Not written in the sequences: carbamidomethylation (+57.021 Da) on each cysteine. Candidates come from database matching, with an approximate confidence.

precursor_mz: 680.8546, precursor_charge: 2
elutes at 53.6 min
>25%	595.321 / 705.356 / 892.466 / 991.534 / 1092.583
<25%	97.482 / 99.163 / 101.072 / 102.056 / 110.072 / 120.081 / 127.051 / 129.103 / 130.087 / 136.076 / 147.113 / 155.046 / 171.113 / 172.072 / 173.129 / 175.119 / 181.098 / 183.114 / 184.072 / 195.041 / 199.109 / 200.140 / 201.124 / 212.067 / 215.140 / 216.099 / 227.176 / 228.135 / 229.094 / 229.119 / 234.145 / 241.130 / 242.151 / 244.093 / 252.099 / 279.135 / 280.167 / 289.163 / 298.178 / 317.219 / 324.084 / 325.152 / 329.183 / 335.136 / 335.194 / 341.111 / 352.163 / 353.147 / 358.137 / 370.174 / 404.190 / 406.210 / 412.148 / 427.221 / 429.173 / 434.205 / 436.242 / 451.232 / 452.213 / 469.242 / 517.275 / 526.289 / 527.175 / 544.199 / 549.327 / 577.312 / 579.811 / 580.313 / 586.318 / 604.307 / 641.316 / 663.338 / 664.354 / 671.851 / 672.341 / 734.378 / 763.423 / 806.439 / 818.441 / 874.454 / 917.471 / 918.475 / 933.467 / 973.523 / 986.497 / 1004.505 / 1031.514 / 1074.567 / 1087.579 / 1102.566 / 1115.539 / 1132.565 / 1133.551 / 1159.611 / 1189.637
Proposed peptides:
1) GNPTVEVDITTSK | 99%
Modified residues: none | Molecular formula: C57H97N15O23 | Error: +4.8 ppm | Explained intensity: 60%
What each peak is: y1 at 147.11, y2 at 234.15, y3 at 335.19, y4 at 436.24, y5 at 549.33, y6 at 664.35, y7 at 763.42, y8 at 892.47, y9 at 991.53, y10 at 1092.58, y11 at 1189.64, y11 2+ at 595.32, b2 at 172.07, b4 at 370.17, b5 at 469.24, y1-H2O at 129.10, y1-NH3 at 130.09, y8-H2O at 874.45, y9-H2O at 973.52, y10-H2O at 1074.57, y11-H2O 2+ at 586.32, b2-NH3 at 155.05, b3-NH3 at 252.10, b4-H2O at 352.16, b4-NH3 at 353.15, b5-H2O at 451.23, b5-NH3 at 452.21, a3 at 241.13, prec-H2O 2+ at 671.85, prec-NH3 2+ at 672.34, internal-PT-CO at 171.11, internal-TV-CO at 173.13, internal-PT-H2O at 181.10, internal-TV-H2O at 183.11, internal-PT at 199.11, internal-TV at 201.12, internal-IT at 215.14, internal-VE at 229.12, internal-PTV-H2O at 280.17, internal-PTV at 298.18, internal-PTVE at 427.22, internal-PTVEV at 526.29, internal-PTVEVD at 641.32, immonium E at 102.06

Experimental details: The digest was prepared with trypsin. The spectra come from Q Exactive, and fragmentation was by HCD.